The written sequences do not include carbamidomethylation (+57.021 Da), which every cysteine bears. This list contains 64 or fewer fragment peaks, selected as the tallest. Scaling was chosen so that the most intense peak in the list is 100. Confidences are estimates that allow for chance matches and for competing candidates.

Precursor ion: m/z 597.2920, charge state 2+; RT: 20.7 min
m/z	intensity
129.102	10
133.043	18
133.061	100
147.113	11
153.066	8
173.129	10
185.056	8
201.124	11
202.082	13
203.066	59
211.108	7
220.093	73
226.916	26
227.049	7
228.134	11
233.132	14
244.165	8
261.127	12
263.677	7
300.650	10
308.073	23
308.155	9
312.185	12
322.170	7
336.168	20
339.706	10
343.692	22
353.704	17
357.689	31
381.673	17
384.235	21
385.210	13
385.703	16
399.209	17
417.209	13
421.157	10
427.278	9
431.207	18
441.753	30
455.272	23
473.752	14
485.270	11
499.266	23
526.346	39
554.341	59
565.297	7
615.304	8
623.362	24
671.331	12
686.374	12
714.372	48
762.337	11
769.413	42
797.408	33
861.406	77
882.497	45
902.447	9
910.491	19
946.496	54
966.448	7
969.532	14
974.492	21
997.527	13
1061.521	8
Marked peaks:
mz,ion
133.061,y1
220.093,y2
966.448,y8
228.134,b2
384.235,b3
455.272,b4
554.341,b5
714.372,b6
357.689,b6 2+
861.406,b7
431.207,b7 2+
974.492,b8
1061.521,b9
202.082,y2-H2O
203.066,y2-NH3
902.447,y8-CH4SO
211.108,b2-NH3
797.408,b7-CH4SO
910.491,b8-CH4SO
997.527,b9-CH4SO
427.278,a4
526.346,a5
686.374,a6
946.496,a8
565.297,p-CH4SO 2+
173.129,int(LS-CO)
201.124,int(LS)
233.132,int(M(+15.99)L-CO)
261.127,int(M(+15.99)L)
308.073,int(CM(+15.99))
421.157,int(CM(+15.99)L)
133.043,imm. C(cam)
ID: VQRAVCM(+15.99)LSN
Posterior probability: 99%
Chemical formula: C47H84N16O16S2
Mass error: +0.2 ppm
Cleavages seen: 8 of 9
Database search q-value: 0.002
Neutral mass: 1192.569 Da
Cleavage: one end was not made by the enzyme

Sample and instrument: The proteins were cleaved with trypsin. The spectra come from Orbitrap Exploris 480, and fragmentation was by HCD.